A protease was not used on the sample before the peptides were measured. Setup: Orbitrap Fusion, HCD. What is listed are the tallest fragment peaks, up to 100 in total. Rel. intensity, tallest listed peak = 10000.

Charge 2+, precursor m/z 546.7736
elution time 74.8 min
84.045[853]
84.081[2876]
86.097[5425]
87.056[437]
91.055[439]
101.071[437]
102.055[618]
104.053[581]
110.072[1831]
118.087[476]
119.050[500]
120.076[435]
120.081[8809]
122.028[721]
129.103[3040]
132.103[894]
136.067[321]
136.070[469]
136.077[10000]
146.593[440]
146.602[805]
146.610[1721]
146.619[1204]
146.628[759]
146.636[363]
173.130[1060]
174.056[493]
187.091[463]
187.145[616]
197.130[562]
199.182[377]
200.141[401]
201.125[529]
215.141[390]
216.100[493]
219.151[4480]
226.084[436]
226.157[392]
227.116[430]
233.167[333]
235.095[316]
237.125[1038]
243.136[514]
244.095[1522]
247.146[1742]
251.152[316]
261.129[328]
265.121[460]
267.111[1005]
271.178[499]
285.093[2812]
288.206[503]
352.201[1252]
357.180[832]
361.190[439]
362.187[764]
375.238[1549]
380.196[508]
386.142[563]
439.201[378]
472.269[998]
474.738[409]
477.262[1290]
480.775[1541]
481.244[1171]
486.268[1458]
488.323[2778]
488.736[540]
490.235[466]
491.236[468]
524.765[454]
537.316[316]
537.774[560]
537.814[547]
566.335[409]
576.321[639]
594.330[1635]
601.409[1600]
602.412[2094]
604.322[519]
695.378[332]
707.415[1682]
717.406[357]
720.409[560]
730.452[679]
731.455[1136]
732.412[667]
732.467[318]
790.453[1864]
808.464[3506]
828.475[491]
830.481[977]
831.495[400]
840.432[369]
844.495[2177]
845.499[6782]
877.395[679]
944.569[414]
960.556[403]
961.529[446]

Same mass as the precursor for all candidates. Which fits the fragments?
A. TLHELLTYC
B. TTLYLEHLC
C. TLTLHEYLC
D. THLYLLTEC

Which one? A, TLHELLTYC.

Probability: 0.99
Fragment assignments: 122.028 y1, 285.093 y2, 386.142 y3, 215.141 b2, 352.201 b3, 481.244 b4, 594.330 b5, 707.415 b6, 808.464 b7, 486.268 b8(2+), 197.130 b2-H2O, 576.321 b5-H2O, 790.453 b7-H2O, 477.262 b8-H2O(2+), 187.145 a2, 566.335 a5, 537.774 prec-H2O(2+), 362.187 LHE-H2O internal, 380.196 LHE internal, 84.045 Imm-E-H2O, 86.097 Imm-L/I, 102.055 Imm-E, 110.072 Imm-H, 136.077 Imm-Y
Another precursor seems to contribute: FVNEIISRI (2+), giving 132.103 y1, 247.146 b2, 288.206 y2, 361.190 b3, 375.238 y3, 488.323 y4, 490.235 b4, 601.409 y5, 730.452 y6, 844.495 y7